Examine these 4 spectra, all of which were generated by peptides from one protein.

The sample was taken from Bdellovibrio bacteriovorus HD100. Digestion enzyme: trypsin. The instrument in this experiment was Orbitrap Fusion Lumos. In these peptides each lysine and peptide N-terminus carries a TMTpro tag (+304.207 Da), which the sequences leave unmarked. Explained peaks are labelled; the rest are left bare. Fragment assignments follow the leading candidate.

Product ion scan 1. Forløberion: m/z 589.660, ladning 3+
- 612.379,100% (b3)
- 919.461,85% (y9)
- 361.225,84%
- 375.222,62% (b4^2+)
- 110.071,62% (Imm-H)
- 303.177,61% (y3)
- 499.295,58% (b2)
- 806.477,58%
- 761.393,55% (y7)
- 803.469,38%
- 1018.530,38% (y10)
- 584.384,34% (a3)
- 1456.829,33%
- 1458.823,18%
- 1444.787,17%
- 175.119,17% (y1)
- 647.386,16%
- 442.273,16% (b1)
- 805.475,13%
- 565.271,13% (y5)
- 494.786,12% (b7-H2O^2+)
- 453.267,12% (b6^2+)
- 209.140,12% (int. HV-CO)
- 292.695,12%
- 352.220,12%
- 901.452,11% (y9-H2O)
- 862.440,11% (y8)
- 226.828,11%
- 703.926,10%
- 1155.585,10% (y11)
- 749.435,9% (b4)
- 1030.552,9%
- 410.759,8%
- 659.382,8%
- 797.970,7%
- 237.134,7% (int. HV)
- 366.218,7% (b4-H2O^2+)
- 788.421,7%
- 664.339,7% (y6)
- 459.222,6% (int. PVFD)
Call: HGIHVGTPVFDGAR
How sure: secure, 99%

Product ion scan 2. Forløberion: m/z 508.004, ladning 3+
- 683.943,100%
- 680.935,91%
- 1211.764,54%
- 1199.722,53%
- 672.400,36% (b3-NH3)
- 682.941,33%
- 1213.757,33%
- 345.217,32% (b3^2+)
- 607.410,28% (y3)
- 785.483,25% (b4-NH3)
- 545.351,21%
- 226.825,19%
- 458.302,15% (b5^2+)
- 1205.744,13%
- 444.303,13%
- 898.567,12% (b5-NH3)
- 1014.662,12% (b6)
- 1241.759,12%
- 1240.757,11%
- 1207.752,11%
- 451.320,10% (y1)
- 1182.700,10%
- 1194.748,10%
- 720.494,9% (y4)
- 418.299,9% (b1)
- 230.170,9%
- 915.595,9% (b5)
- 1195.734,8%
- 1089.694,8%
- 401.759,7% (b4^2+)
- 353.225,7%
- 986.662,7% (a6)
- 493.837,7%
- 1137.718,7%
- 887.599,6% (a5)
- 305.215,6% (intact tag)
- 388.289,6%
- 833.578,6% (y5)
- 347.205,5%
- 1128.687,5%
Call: LRDILVGK
How sure: secure, 99%

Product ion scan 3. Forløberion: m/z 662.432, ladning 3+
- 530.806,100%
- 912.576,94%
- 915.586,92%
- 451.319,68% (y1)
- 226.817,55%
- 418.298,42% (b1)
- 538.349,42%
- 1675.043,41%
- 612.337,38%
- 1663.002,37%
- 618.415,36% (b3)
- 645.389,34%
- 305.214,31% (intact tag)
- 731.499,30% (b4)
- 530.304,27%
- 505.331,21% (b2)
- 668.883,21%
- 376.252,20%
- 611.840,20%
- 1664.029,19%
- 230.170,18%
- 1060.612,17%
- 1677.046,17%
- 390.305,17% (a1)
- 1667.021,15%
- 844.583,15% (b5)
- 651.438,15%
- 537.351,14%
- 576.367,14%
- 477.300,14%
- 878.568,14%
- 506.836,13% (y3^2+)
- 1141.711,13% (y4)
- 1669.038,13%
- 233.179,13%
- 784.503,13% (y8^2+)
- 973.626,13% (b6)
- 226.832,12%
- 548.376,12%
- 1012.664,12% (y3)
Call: LSLIIEEKK
How sure: secure, 99%

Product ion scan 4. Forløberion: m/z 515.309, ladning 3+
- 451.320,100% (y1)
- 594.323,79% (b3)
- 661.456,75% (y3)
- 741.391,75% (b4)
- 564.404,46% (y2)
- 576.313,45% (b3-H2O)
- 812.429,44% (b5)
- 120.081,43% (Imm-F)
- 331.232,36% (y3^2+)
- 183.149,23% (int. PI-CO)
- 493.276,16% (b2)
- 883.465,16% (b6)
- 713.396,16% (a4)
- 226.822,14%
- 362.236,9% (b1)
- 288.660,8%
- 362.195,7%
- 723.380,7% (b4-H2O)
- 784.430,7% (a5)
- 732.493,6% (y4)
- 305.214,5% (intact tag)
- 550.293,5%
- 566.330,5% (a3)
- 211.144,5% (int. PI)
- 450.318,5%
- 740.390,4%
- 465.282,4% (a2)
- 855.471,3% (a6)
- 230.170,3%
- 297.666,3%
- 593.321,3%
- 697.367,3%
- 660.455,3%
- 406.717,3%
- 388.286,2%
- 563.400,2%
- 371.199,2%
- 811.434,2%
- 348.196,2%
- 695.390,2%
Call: GMTFAAPIK
How sure: secure, 99%

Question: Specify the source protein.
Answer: DNA-directed RNA polymerase subunit beta (rpoB, Q6MJ09).

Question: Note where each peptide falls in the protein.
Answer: GMTFAAPIK (105-113), LSLIIEEKK (967-975), LRDILVGK (997-1004), HGIHVGTPVFDGAR (1215-1228).

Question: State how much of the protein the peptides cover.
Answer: Coverage: 40 of 1412 residues, 3%.